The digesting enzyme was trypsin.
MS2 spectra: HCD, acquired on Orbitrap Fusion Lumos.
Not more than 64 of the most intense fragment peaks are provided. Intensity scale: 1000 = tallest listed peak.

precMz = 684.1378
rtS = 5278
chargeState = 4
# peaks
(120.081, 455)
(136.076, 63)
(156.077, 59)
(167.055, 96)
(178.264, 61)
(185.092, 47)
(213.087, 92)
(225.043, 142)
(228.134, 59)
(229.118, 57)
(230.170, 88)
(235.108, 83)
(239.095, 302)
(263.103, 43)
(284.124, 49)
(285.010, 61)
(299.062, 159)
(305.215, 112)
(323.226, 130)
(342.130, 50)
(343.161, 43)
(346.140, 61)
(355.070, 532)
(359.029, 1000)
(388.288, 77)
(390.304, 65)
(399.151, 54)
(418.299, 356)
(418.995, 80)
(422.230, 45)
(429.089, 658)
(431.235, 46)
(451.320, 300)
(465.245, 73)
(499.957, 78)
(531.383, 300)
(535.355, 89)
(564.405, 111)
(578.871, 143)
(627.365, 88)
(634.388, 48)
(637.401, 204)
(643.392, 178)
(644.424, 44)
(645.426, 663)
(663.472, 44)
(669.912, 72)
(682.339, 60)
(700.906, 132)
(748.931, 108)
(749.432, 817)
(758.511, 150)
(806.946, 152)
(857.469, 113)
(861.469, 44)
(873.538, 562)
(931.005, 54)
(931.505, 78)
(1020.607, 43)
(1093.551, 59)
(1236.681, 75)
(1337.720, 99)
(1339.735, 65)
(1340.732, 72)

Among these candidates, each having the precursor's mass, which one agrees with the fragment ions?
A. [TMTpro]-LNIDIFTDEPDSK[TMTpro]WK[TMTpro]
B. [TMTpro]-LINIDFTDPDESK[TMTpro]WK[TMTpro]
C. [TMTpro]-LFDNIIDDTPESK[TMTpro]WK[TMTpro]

B
Matched b and y ions per candidate: 14 for A, 18 for B and 8 for C.

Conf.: confident, 99%
What each peak is: 120.081 Imm-F; 185.092 DP-CO internal; 213.087 DP internal; 228.134 IN internal; 229.118 ID internal; 235.108 DF-CO internal; 263.103 DF internal; 305.215 intact tag; 342.130 PDE internal; 343.161 NID internal; 390.304 a1; 418.299 b1; 451.320 y1; 499.957 y7+++; 531.383 b2; 535.355 y3++; 578.871 y4++; 634.388 y5-H2O++; 637.401 y2; 643.392 y5++; 645.426 b3; 700.906 y6++; 749.432 y7++; 758.511 b4; 806.946 y8++; 857.469 y9++; 861.469 PDESK[TMTpro] internal; 873.538 b5; 931.005 y10++; 931.505 y10++ M+1; 1020.607 b6; 1236.681 b8